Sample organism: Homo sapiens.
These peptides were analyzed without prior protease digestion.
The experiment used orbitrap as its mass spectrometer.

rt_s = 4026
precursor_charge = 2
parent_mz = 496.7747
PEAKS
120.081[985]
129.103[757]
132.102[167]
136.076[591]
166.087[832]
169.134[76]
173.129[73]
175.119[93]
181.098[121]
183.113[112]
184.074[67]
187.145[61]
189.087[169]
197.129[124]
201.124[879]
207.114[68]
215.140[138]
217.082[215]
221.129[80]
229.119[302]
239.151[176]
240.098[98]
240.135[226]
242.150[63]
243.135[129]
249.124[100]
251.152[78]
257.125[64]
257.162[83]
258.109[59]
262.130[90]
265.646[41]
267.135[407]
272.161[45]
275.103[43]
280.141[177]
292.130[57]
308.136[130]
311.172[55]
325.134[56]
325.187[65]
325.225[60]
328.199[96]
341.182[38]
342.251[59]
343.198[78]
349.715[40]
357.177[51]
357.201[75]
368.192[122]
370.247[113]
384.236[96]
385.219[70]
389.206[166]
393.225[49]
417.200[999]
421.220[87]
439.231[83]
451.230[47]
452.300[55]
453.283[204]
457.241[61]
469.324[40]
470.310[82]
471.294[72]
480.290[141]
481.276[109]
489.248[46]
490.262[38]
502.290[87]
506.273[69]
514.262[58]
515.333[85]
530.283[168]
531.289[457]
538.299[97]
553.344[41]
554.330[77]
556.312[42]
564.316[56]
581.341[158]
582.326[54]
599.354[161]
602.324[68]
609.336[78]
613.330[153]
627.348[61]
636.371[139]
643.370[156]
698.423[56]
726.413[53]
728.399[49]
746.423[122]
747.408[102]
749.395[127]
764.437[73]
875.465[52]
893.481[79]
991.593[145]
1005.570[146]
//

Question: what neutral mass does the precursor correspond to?
The calculation (m/z − 1.00728) × 2 returns 991.535 Da.

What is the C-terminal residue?
F (phenylalanine).

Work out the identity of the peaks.
120.08 Imm-F | 166.09 y1 | 201.12 a2 | 229.12 b2 | 242.15 int AGI | 243.14 b4++ | 249.12 y2-H2O | 257.16 int KAG | 267.14 y2 | 272.16 int GIT | 328.20 int QKA | 343.20 int AGIT | 357.18 b3 | 370.25 int KAGI | 385.22 int QKAG | 457.24 int EQKA | 490.26 y5-H2O | 538.30 b5-H2O | 556.31 b5 | 613.33 b6 | 636.37 y6 | 698.42 a7 | 726.41 b7 | 746.42 y7-H2O | 747.41 y7-NH3 | 764.44 y7 | 875.47 y8-H2O | 893.48 y8

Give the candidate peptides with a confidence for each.
1) VEQKAGITF 99%

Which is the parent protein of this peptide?
ATP-dependent RNA helicase DDX50 (DDX50, Q9BQ39), residues 503 to 511.

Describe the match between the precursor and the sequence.
Calculated m/z 496.7742 implies an error of +1.0 ppm.